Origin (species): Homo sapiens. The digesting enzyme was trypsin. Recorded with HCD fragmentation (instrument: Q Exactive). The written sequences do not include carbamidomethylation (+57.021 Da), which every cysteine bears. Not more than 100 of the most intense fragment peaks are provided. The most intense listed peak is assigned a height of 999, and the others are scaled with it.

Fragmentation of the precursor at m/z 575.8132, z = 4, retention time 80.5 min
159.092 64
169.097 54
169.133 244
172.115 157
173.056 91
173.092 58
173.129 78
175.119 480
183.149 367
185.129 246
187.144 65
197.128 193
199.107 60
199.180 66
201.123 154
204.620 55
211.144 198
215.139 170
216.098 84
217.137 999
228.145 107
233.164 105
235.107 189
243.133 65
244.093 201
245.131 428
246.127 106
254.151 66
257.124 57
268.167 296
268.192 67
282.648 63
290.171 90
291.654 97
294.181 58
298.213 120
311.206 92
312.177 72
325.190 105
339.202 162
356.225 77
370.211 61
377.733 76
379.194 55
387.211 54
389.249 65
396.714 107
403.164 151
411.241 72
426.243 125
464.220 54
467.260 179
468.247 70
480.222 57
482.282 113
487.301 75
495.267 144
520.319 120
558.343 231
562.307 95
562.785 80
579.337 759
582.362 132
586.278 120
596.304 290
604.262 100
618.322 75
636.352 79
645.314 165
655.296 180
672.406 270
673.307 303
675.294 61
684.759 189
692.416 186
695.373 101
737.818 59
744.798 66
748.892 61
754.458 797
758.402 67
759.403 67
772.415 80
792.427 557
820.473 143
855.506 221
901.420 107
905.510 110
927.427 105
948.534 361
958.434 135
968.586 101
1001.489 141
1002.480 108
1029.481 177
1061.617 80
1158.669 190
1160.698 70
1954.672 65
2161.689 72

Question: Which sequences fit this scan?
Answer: RAPTCSLDGALPLGAQIPAVHR, probability 99%

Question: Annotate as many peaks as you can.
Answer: 579.337: y5, 175.119: y1, 948.534: y9, 673.307: b6, 268.167: int. PLG, 244.093: int. DGA, 1158.669: y11, 692.416: y6, 655.296: b6-H2O, 467.260: int. PLGAQ, 1029.481: b10, 645.314: a6, 339.202: int. QIP, 820.473: y7, 958.434: b9, 426.243: b4, 586.278: b5, 482.282: y4, 901.420: b8, 228.145: b2, 562.307: y5-NH3, 290.171: y5(2+), 1061.617: y10, 562.785: b11-H2O(2+), 411.241: y3, 312.177: y2, 257.124: int. GAQ, 204.620: b4-H2O(2+)